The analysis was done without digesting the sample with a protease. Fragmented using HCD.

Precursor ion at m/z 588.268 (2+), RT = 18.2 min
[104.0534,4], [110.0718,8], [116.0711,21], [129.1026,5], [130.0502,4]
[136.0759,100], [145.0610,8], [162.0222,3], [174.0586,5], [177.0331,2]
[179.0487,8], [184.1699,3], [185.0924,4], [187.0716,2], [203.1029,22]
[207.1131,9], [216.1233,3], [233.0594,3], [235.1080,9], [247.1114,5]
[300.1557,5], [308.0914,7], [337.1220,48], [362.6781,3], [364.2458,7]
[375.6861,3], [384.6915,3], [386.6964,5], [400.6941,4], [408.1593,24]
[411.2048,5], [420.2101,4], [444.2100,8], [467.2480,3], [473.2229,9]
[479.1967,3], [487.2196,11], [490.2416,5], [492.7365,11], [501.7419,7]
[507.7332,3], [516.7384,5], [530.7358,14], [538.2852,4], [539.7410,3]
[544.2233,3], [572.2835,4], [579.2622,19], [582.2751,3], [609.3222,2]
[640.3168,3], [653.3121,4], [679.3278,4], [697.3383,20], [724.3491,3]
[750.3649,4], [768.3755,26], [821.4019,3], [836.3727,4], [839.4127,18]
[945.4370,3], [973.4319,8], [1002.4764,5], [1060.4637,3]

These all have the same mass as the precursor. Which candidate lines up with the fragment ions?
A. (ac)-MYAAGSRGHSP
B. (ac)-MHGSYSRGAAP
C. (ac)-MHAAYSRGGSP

The answer is A.

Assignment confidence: almost certain, 99%
Assigned peaks: 104.0534 = immonium M, 110.0718 = immonium H, 116.0711 = y1, 136.0759 = immonium Y, 145.0610 = GS internal, 174.0586 = b1, 185.0924 = y2-H2O, 203.1029 = y2, 207.1131 = YA-CO internal, 235.1080 = YA internal, 337.1220 = b2, 375.6861 = y8-H2O^2, 384.6915 = y8^2, 408.1593 = b3, 411.2048 = y9-H2O^2, 420.2101 = y9^2, 479.1967 = b4, 487.2196 = b9^2, 492.7365 = y10-H2O^2, 501.7419 = y10^2, 530.7358 = b10^2, 579.2622 = precursor-H2O^2, 640.3168 = y6, 679.3278 = y7-H2O, 697.3383 = y7, 750.3649 = y8-H2O, 768.3755 = y8, 821.4019 = y9-H2O, 836.3727 = b8, 839.4127 = y9, 945.4370 = a9, 973.4319 = b9, 1002.4764 = y10, 1060.4637 = b10